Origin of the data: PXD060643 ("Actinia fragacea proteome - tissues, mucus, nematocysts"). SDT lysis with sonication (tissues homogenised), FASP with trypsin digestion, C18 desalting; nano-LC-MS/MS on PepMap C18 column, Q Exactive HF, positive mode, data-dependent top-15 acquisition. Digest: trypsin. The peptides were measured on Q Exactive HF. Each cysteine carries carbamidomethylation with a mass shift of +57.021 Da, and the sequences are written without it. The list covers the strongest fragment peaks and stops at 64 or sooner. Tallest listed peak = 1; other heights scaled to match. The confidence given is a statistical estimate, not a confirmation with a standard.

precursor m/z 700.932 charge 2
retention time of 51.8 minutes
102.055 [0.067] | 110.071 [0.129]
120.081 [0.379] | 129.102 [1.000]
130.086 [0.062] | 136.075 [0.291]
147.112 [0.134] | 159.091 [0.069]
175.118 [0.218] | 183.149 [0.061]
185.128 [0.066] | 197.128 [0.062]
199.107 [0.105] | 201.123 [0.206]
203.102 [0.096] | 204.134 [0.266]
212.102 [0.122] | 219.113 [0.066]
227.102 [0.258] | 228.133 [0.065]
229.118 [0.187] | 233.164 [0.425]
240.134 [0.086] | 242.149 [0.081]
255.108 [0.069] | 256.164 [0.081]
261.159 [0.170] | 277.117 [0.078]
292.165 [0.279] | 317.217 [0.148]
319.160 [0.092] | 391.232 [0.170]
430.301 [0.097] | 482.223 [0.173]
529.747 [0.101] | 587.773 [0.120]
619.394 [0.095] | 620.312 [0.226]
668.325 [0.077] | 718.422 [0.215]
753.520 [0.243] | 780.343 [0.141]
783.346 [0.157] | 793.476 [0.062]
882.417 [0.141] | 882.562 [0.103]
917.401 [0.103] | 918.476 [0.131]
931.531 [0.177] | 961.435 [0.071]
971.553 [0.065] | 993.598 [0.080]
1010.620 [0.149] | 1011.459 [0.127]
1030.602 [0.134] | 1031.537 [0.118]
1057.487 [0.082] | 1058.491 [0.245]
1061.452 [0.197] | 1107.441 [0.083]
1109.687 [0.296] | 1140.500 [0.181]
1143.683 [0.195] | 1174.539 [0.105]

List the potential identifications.
YKVQEPILLLGK (confidence 99%)

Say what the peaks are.
y1 +K = 147.112; y2 +G = 204.134; y3 +L = 317.217; y4 +L = 430.301; y7 +PIL = 753.520; y8 +E = 882.562; y9 +Q = 1010.620; y10 +V = 1109.687; y11 2+ +K = 619.394; b2 +YK = 292.165; b3 +V = 391.232; b8 = 971.553; y1-H2O = 129.102; y1-NH3 = 130.086; y9-NH3 = 993.598; imm(E) = 102.055; imm(Y) = 136.075

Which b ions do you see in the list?
b2, b3 and b8.

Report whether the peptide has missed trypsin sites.
1 altogether: after K2.

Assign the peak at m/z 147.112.
The annotation at m/z 147.112 is y1, which stands for the last residue (K), charge 1+.

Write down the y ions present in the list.
y1, y2, y3, y4, y7, y8, y9, y10 and y11.